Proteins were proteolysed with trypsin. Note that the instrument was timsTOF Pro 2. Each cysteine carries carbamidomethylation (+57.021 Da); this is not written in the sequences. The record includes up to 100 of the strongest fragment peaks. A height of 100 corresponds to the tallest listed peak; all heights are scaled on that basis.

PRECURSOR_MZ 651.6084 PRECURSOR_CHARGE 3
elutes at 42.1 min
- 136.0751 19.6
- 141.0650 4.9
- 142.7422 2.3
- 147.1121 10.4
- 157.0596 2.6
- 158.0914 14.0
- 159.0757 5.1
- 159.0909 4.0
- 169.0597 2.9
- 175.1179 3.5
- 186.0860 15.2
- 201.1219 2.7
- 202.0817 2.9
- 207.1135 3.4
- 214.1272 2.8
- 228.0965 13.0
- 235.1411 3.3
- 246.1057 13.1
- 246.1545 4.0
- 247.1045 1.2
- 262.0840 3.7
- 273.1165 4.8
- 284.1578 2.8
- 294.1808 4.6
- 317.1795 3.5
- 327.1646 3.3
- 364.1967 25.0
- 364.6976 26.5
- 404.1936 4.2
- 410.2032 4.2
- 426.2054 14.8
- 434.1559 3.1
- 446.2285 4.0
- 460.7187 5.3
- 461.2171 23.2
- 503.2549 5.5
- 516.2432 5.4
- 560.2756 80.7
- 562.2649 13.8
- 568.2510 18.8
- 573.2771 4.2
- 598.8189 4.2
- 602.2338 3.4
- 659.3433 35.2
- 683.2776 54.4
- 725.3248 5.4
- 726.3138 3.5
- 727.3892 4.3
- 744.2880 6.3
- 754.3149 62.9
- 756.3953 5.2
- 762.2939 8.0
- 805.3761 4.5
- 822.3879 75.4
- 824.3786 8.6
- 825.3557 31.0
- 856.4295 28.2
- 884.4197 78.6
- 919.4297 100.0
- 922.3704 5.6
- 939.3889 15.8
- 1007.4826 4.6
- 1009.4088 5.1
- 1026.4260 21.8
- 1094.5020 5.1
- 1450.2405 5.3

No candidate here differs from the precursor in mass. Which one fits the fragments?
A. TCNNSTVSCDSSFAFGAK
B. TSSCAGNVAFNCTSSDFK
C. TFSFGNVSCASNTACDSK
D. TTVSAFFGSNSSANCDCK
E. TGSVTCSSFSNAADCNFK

Choice E, TGSVTCSSFSNAADCNFK.

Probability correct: 0.99
Matched peaks: 147.1121 (y(1)), 294.1808 (y(2)), 568.2510 (y(4)), 683.2776 (y(5)), 754.3149 (y(6)), 825.3557 (y(7)), 939.3889 (y(8)), 1026.4260 (y(9)), 159.0757 (b(2)), 246.1057 (b(3)), 446.2285 (b(5)), 922.3704 (y(8)-NH3), 1009.4088 (y(9)-NH3), 141.0650 (b(2)-H2O), 228.0965 (b(3)-H2O), 327.1646 (b(4)-H2O), 273.1165 (int. SNA)